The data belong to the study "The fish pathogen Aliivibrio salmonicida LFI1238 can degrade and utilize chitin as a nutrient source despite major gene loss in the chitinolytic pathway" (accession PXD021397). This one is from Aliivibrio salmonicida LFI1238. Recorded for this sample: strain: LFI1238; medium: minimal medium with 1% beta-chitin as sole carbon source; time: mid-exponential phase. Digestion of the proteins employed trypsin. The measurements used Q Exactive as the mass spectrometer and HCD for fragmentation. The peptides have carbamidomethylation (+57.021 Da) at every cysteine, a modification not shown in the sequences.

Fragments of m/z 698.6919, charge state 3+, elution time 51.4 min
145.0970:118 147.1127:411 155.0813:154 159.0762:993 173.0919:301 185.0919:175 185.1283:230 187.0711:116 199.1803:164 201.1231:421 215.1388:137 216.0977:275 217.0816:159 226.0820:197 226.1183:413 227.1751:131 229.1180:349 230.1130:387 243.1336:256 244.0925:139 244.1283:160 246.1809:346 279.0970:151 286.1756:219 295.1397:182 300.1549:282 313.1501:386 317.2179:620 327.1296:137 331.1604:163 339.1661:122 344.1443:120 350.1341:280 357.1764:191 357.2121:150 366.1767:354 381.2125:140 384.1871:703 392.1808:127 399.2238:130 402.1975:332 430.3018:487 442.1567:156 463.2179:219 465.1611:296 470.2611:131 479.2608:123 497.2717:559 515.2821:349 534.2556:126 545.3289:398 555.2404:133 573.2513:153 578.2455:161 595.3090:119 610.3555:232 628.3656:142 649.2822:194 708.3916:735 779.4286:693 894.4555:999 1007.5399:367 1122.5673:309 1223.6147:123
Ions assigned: 147.1127 y_1 | 246.1809 y_2 | 317.2179 y_3 | 430.3018 y_4 | 545.3289 y_5 | 708.3916 y_6 | 779.4286 y_7 | 894.4555 y_8 | 1007.5399 y_9 | 1122.5673 y_10 | 1223.6147 y_11 | 159.0762 b_2 | 230.1130 b_3 | 331.1604 b_4 | 402.1975 b_5 | 515.2821 b_6 | 628.3656 b_7 | 381.2125 y_7-H2O(2+) | 313.1501 b_4-H2O | 384.1871 b_5-H2O | 497.2717 b_6-H2O | 610.3555 b_7-H2O | 145.0970 internal AT-CO | 155.0813 internal AT-H2O | 173.0919 internal AT | 185.1283 internal AL | 187.0711 internal DA | 199.1803 internal LL-CO | 201.1231 internal DL-CO | 215.1388 internal LE-CO | 216.0977 internal NT | 217.0816 internal TD | 226.0820 internal EN-H2O | 226.1183 internal AAT-H2O | 227.1751 internal LL | 229.1180 internal DL | 243.1336 internal LE | 244.0925 internal EN | 244.1283 internal AAT | 279.0970 internal YD | 286.1756 internal TAL | 300.1549 internal LDA | 339.1661 internal LEN-H2O | 344.1443 internal DLD | 350.1341 internal DAY | 357.1764 internal LEN | 357.2121 internal ATAL | 392.1808 internal YDI | 399.2238 internal DIAV | 463.2179 internal LDAY | 465.1611 internal DAYD | 470.2611 internal LLEN
Best hit: SAATALLENTDLDAYDIAVK (99%)
Mods: none; Precursor mass error: +0.5 ppm; Matched intensity: 89%; Bond coverage: 17 of 19; Organism: Aliivibrio salmonicida